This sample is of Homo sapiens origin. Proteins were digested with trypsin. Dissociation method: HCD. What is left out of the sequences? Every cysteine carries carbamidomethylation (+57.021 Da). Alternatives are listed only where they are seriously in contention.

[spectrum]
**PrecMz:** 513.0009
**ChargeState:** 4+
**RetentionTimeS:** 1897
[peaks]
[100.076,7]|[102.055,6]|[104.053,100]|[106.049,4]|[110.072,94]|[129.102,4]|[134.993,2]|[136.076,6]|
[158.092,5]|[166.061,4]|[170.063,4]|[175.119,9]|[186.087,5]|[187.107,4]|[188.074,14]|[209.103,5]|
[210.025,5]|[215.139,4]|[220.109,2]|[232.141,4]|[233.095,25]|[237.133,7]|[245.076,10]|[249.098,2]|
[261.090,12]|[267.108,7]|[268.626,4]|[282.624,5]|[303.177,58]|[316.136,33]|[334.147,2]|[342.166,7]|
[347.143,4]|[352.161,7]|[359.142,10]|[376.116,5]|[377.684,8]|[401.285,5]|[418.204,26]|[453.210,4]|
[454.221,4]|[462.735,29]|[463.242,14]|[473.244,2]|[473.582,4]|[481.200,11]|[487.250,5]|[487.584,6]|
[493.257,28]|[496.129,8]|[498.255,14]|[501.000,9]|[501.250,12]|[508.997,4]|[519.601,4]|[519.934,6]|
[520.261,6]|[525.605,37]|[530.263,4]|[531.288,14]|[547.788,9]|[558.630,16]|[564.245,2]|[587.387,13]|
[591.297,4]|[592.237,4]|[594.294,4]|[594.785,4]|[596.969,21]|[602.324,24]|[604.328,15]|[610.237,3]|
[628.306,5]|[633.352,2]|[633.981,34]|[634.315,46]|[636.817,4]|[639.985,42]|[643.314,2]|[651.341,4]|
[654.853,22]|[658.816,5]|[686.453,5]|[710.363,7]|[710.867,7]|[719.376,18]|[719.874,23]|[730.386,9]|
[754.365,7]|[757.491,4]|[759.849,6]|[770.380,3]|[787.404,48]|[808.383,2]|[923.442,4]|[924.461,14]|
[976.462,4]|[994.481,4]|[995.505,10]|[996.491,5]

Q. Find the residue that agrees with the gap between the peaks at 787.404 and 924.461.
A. Spacing 137.057 -> histidine (H), residue mass 137.059.

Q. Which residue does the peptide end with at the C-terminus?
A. Arginine [R].

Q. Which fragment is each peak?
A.
m/z 175.12: y1+
m/z 232.14: y2+
m/z 303.18: y3+
m/z 418.20: y4+
m/z 531.29: y5+
m/z 602.32: y6+
m/z 730.39: y7+
m/z 787.40: y8+
m/z 924.46: y9+
m/z 462.74: y9++
m/z 995.51: y10+
m/z 498.26: y10++
m/z 547.79: y11++
m/z 604.33: y12++
m/z 654.85: y13++
m/z 719.38: y14++
m/z 525.61: y15+++
m/z 558.63: y16+++
m/z 596.97: y17+++
m/z 639.99: y18+++
m/z 261.09: b2+
m/z 376.12: b3+
m/z 759.85: b14++
m/z 158.09: y1-NH3+
m/z 770.38: y8-NH3+
m/z 454.22: y9-NH3++
m/z 710.36: y14-H2O++
m/z 710.87: y14-NH3++
m/z 233.10: a2+
m/z 186.09: GQ internal
m/z 209.10: AH internal
m/z 215.14: TL internal
m/z 237.13: VH internal
m/z 245.08: ED internal
m/z 267.11: HQ(+0.98) internal
m/z 352.16: DVH internal
m/z 481.20: EDVH internal
m/z 102.06: imm(E)
m/z 104.05: imm(M)
m/z 110.07: imm(H)
m/z 719.87: y14++ M+1

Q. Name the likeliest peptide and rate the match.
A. MEDVHQ(+0.98)TLVAHGQALDAGR (firm)

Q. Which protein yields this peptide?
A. Breast cancer anti-estrogen resistance protein 1 (BCAR1, P56945), residues 548 to 566.